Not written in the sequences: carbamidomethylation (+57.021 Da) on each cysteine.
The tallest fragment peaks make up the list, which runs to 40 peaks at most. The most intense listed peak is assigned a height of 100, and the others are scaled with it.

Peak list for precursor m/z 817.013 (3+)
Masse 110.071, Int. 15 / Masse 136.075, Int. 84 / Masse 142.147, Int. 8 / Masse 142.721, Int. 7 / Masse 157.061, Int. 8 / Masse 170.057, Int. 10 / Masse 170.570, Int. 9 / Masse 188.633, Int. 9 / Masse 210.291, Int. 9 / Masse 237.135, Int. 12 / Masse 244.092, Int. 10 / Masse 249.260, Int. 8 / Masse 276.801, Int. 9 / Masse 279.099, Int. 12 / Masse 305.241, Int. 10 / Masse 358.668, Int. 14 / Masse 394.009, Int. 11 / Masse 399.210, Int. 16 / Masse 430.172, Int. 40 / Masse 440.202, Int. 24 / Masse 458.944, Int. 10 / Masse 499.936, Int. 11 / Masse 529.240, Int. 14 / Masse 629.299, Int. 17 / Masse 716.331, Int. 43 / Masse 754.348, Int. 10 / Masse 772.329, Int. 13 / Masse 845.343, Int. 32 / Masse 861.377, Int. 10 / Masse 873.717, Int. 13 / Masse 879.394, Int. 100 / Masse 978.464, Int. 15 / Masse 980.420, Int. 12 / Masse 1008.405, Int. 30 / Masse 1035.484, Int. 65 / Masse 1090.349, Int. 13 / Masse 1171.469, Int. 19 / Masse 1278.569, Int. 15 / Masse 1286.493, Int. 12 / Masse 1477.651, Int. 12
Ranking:
* YEHVNSDYYDQGVYSTEHSR (prob. 0.99)
PTMs: none
Formula: C106H145N29O39
Intensity explained: 76%
Neutral mass: 2448.017 Da
Marked peaks:
Masse 110.071, Int. 15 H immonium / Masse 136.075, Int. 84 Y immonium / Masse 142.147, Int. 8 none / Masse 142.721, Int. 7 none / Masse 157.061, Int. 8 none / Masse 170.057, Int. 10 none / Masse 170.570, Int. 9 none / Masse 188.633, Int. 9 none / Masse 210.291, Int. 9 none / Masse 237.135, Int. 12 HV internal / Masse 244.092, Int. 10 DQ internal / Masse 249.260, Int. 8 none / Masse 276.801, Int. 9 none / Masse 279.099, Int. 12 DY internal / Masse 305.241, Int. 10 none / Masse 358.668, Int. 14 y6²⁺ / Masse 394.009, Int. 11 none / Masse 399.210, Int. 16 y3 / Masse 430.172, Int. 40 b3 / Masse 440.202, Int. 24 y7²⁺ / Masse 458.944, Int. 10 none / Masse 499.936, Int. 11 none / Masse 529.240, Int. 14 b4 / Masse 629.299, Int. 17 y5 / Masse 716.331, Int. 43 y6 / Masse 754.348, Int. 10 none / Masse 772.329, Int. 13 none / Masse 845.343, Int. 32 b7 / Masse 861.377, Int. 10 y7-H2O / Masse 873.717, Int. 13 none / Masse 879.394, Int. 100 y7 / Masse 978.464, Int. 15 y8 / Masse 980.420, Int. 12 none / Masse 1008.405, Int. 30 b8 / Masse 1035.484, Int. 65 y9 / Masse 1090.349, Int. 13 none / Masse 1171.469, Int. 19 b9 / Masse 1278.569, Int. 15 y11 / Masse 1286.493, Int. 12 b10 / Masse 1477.651, Int. 12 none

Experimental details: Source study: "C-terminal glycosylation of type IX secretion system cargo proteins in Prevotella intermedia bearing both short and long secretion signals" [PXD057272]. The sample originates from Prevotella intermedia ATCC 25611 = DSM 20706. Digestion enzyme: trypsin. The instrument used was Orbitrap Fusion Lumos.